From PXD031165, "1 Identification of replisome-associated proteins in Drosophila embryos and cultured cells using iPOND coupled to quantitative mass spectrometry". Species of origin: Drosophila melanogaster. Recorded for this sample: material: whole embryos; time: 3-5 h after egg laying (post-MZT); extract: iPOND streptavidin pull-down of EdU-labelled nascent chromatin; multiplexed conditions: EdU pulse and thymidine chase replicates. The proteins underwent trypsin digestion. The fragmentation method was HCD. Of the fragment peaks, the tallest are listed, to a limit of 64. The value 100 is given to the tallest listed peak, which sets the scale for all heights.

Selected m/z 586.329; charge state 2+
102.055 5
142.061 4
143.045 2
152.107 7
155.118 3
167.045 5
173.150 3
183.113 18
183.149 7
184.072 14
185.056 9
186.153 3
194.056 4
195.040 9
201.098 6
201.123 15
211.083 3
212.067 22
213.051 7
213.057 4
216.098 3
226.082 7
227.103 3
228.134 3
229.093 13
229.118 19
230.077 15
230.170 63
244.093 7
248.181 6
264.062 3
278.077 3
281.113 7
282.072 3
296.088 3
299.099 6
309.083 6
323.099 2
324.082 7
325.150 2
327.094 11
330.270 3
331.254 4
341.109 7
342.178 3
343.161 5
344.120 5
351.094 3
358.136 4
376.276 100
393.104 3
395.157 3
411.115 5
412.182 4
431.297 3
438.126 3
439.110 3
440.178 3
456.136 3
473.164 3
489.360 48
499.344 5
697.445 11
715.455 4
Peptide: LDNNEPLK(+229.16) (prob. 98%)
PTMs: a TMT 6/10/11-plex tag on K8 | Calculated mass: 1170.6447 Da | Bond coverage: 5 of 7 | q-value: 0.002 | Precursor neutral mass: 1170.643 Da | Order not fixed by the main ion series: L1-D2, E5-P6
Assignments:
- immonium E, 102.055
- a2, 201.123
- b2, 229.118
- whole tag, 230.170
- b3-H2O, 325.150
- b3, 343.161
- internal DNN, 344.120
- internal NNE, 358.136
- y1, 376.276
- b4-NH3, 440.178
- internal DNNE, 473.164
- y2, 489.360
- y4-H2O, 697.445
- y4, 715.455